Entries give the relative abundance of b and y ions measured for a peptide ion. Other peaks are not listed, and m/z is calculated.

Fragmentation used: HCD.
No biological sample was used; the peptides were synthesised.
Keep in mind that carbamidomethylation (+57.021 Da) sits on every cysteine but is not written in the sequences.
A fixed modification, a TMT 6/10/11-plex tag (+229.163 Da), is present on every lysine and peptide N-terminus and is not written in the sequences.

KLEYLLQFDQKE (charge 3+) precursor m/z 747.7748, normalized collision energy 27
415.281 7 b3^2
496.813 7 b4^2
505.318 7 y2
553.355 29 b5^2
609.897 43 b6^2
633.377 14 y3
673.926 43 b7^2
747.460 100 b8^2
804.974 21 b9^2
895.472 21 y5
1023.531 14 y6

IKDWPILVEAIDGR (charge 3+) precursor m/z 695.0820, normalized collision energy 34
175.119 3 y1
232.140 41 y2
343.254 2 b1
347.167 2 y3
350.760 2 b2^2
408.273 100 b3^2
460.251 2 y4
501.313 28 b4^2
531.289 7 y5
541.814 3 y10^2
549.839 10 b5^2
606.381 24 b6^2
660.331 7 y6
662.923 23 b7^2
712.458 11 b8^2
759.400 8 y7
776.979 10 b9^2
812.497 6 b10^2
815.539 4 b3
870.996 3 y13^2
872.484 8 y8
926.553 10 b12^2
955.064 1 b13^2
985.568 2 y9
1001.618 2 b4
1082.620 7 y10
1268.700 8 y11

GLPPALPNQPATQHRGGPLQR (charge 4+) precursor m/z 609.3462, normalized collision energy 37
175.119 24 y1
287.192 17 b1
303.178 2 y2
392.233 1 y7^2
400.276 100 b2
439.909 2 y12^3
460.762 4 y8^2
497.328 12 b3
513.314 3 y4
524.792 3 y9^2
570.336 3 y5
575.315 5 y10^2
610.834 8 y11^2
627.357 15 y6
659.360 52 y12^2
665.418 53 b5
723.390 8 y13^2
778.502 15 b6
780.411 10 y14^2
828.938 26 y15^2
885.480 2 y16^2
920.517 2 y8

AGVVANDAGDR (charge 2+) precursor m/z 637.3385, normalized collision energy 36
175.119 74 y1
301.207 16 b1
358.229 18 b2
418.204 100 y4
457.297 28 b3
556.366 33 b4
627.403 21 b5
718.311 13 y7
741.446 4 b6
817.380 17 y8
856.473 71 b7
927.510 6 b8
973.470 25 y10
1099.558 36 b10

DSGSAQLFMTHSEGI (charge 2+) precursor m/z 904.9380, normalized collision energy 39
132.102 2 y1
189.123 4 y2
345.197 55 b1
432.229 7 b2
489.251 8 b3
542.257 10 y5
576.283 24 b4
647.320 34 b5
746.359 5 b12^2
775.378 100 b6
888.462 54 b7
1035.531 29 b8
1166.571 14 b9
1267.619 7 b10

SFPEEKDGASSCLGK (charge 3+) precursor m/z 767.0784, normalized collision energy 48
317.202 100 b1
376.276 22 y1
433.297 33 y2
464.271 34 b2
546.381 9 y3
561.323 2 b3
646.350 4 b7^2
690.366 11 b4
706.412 6 y4
793.444 6 y5
819.409 7 b5
880.476 5 y6
1008.535 6 y8
1123.562 2 y9

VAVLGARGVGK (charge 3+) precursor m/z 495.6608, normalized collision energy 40
329.239 49 b1
376.276 29 y1
400.276 74 b2
433.297 97 y2
437.277 5 y7^2
448.798 19 b7^2
477.308 4 b8^2
493.819 11 y8^2
499.344 100 b3
532.366 19 y3
543.353 12 y9^2
555.353 7 b10^2
578.872 57 y10^2
589.387 89 y4
612.428 35 b4
669.450 56 b5
740.487 19 b6
873.547 6 y7
986.631 7 y8
1085.699 4 y9
1156.736 14 y10

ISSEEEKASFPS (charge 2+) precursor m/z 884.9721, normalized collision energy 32
203.103 12 y2
343.254 17 b1
350.171 4 y3
430.286 7 b2
631.356 16 b7^2
646.361 6 b4
666.874 20 b8^2
710.390 58 b9^2
775.404 22 b5
783.924 100 b10^2
832.451 9 b11^2
865.498 6 y6
904.446 5 b6
994.541 2 y7
1123.583 2 y8
1426.690 6 y11

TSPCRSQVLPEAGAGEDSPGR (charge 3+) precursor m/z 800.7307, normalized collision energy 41
175.119 16 y1
232.140 2 y2
329.193 20 y3
331.218 9 b1
416.225 100 y4
418.250 18 b2
459.737 5 b6^2
523.766 23 b7^2
531.252 10 y5
571.757 2 y12^2
573.300 20 b8^2
629.842 20 b9^2
660.295 2 y6
675.333 8 b4
678.369 3 b10^2
717.316 7 y7
742.890 16 b11^2
778.409 5 b12^2
788.353 4 y8
806.919 10 b13^2
831.434 1 b5
842.438 6 b14^2
845.375 9 y9
870.949 3 b15^2
916.412 18 y10
918.466 3 b6
935.470 2 b16^2
991.971 2 y19^2
992.983 8 b17^2
1035.487 2 y20^2
1045.454 5 y11
1046.525 4 b7
1113.536 3 b20^2
1142.507 27 y12
1145.594 3 b8
1258.677 6 b9
1354.660 2 y14

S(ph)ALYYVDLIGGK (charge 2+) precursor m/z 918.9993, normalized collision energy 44
376.276 35 y1
397.169 32 b1
433.297 36 y2
468.206 9 b2
490.319 100 y3
581.290 19 b3
603.403 36 y4
716.487 36 y5
744.353 8 b4
831.514 19 y6
907.416 4 b5
930.582 11 y7
1093.646 6 y8
1121.512 3 b7
1256.709 4 y9

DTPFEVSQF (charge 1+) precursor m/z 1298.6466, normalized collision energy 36
345.197 55 b1
446.245 52 b2
543.298 4 b3
690.366 36 b4
819.409 100 b5
853.409 1 y7
918.477 20 b6
1005.509 10 b7
1133.568 4 b8

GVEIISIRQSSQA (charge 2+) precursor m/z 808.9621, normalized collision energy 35
218.114 9 y2
287.192 46 b1
305.146 4 y3
386.260 46 b2
392.178 3 y4
515.303 100 b3
549.348 41 b8^2
613.377 9 b9^2
628.387 72 b4
656.893 9 b10^2
676.337 14 y6
700.409 15 b11^2
741.471 77 b5
764.438 49 b12^2
789.421 12 y7
828.503 55 b6
876.453 39 y8
941.587 20 b7
989.537 34 y9
1102.621 40 y10
1231.664 40 y11
1330.733 10 y12

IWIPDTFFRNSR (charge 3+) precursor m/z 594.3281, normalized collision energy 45
175.119 23 y1
262.151 12 y2
266.651 1 y4^2
340.185 4 y5^2
343.254 100 b1
376.194 16 y3
413.720 5 y6^2
464.243 43 y7^2
521.757 1 y8^2
529.334 84 b2
570.283 13 y9^2
626.825 3 y10^2
642.418 27 b3
679.363 2 y5
719.865 2 y11^2
826.432 1 y6
854.497 8 b5
927.480 5 y7
955.545 1 b6
1042.506 1 y8
1139.559 6 y9

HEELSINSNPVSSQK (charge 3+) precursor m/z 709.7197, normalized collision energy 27
296.187 1 y3^2
313.161 8 b3^2
367.229 10 b1
369.703 13 b4^2
376.276 35 y1
413.219 18 b5^2
437.763 15 y6^2
469.761 2 b6^2
494.785 1 y7^2
496.272 10 b2
504.334 18 y2
526.782 12 b7^2
570.298 9 b8^2
591.366 35 y3
625.314 25 b3
627.320 5 b9^2
675.846 4 b10^2
678.398 100 y4
738.398 25 b4
777.467 17 y5
825.430 41 b5
874.520 47 y6
938.514 17 b6
988.562 3 y7
1052.557 11 b7
1075.594 2 y8
1139.589 5 b8
1189.637 3 y9
1253.632 18 b9